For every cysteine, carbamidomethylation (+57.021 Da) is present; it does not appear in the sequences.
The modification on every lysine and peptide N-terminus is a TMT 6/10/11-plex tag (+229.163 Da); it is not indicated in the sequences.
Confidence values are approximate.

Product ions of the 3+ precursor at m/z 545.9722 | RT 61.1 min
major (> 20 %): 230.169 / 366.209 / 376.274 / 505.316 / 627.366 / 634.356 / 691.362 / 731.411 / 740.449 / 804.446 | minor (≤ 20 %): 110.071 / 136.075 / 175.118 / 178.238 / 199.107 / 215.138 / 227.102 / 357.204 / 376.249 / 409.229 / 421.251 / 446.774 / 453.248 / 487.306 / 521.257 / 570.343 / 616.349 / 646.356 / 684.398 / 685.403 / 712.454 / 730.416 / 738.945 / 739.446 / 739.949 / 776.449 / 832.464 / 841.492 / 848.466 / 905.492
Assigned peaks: 199.107 [TP internal] | 215.138 [LT internal] | 227.102 [PE internal] | 230.169 [cleaved tag] | 357.204 [y4-H2O++] | 366.209 [y4++] | 376.274 [y1] | 487.306 [y2-H2O] | 505.316 [y2] | 521.257 [b3] | 570.343 [b4-CH4SO] | 616.349 [y3-H2O] | 627.366 [b5-CH4SO] | 691.362 [b5] | 731.411 [y4] | 740.449 [b6-CH4SO] | 776.449 [a6] | 804.446 [b6] | 832.464 [y5] | 841.492 [b7-CH4SO] | 905.492 [b7]
Leading candidate: M(+15.99)SGLGLTPEEK
How sure: high, 99%
Elemental formula: C65[13C]8H124N14[15N]2O23S
Precursor error: -0.4 ppm
Explained intensity: 74%
Bonds covered: 6 of 10
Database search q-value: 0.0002

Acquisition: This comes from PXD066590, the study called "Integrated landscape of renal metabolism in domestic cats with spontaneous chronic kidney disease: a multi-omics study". Sample origin: Felis catus. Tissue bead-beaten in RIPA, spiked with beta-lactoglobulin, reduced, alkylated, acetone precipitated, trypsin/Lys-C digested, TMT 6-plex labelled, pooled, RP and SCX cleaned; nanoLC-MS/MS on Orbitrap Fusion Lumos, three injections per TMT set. Sample details: material: kidney cortex. Protease: trypsin. The mass spectrometer used for acquisition was Orbitrap Fusion Lumos.